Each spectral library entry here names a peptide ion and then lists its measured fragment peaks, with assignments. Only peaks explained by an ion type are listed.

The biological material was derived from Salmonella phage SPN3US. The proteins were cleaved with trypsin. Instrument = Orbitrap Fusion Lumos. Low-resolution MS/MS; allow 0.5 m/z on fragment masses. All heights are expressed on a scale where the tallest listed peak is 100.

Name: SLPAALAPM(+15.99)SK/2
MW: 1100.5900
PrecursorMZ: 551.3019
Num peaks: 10
147.2 13 y1
173.2 51 a2
234.2 16 y2
451.3 100 y9++
478.3 74 y4
549.3 40 y5
662.3 27 y6
733.3 69 y7
804.4 41 y8
901.4 22 y9
Certainty: firm

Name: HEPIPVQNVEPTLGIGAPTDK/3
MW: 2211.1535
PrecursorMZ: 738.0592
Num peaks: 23
129.1 30 y1-H2O
147.2 22 y1
267.1 45 b2
287.8 52 b5++
337.2 19 b6++
401.2 41 b7++
442.3 23 y4-H2O
458.3 38 b8++
460.3 89 y4
477.3 100 b4
507.9 37 b9++
535.3 43 y11++
588.3 56 y6
621.3 20 b11++
673.4 60 b6
674.4 19 b6 13C
758.4 63 y8
801.4 48 b7
871.4 23 y9
915.4 53 b8
1069.5 91 y11
1143.5 33 b10
1198.5 22 y12
Certainty: firm